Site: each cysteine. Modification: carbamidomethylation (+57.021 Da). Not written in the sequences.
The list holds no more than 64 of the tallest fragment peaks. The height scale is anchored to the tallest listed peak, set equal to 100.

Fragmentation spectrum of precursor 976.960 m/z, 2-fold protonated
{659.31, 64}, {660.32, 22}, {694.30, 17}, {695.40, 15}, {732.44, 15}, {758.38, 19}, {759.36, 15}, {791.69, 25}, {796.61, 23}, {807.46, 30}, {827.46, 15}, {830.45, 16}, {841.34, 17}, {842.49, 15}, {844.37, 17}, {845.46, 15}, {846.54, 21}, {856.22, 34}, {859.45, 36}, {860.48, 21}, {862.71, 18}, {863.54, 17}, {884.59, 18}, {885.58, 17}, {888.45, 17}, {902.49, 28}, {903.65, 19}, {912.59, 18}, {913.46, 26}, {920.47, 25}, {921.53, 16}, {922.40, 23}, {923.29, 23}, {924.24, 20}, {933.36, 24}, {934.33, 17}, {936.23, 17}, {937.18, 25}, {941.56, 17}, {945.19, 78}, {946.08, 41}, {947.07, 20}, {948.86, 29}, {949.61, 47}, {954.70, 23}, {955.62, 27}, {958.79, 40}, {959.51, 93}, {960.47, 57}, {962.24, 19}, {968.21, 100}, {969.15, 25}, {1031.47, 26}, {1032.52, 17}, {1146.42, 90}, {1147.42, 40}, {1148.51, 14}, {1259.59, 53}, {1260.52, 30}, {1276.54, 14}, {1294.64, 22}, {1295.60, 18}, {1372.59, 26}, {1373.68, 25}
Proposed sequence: LCSGYLIDATTVTECLH (0.99)
Modified residues: only the fixed ones
Theoretical neutral mass: 1951.9019 Da
Matched intensity: 43%
Bond coverage: 9 of 16
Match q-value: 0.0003
Measured neutral mass: 1951.905 Da
Specificity: one end was not made by the enzyme
Order not fixed by the main ion series: C2-Y5, T13-H17
Assignments: 659.31 is y5, 660.32 is y5 M+1, 694.30 is b6, 758.38 is y6, 807.46 is b7, 859.45 is y7, 860.48 is y7 M+1, 920.47 is y16++, 922.40 is b8, 960.47 is y8, 968.21 is precursor-H2O++, 1031.47 is y9, 1032.52 is y9 M+1, 1146.42 is y10, 1147.42 is y10 M+1, 1259.59 is y11, 1260.52 is y11 M+1, 1276.54 is b12-H2O, 1294.64 is b12, 1295.60 is b12 M+1, 1372.59 is y12, 1373.68 is y12 M+1

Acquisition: Sample conditions: run type: standard; material: synthetic tryptic peptide pool. Instrument: Orbitrap Fusion ETD; fragmentation: CID. Fragment tolerance: 0.5 m/z. Sample: chemically synthesised peptides.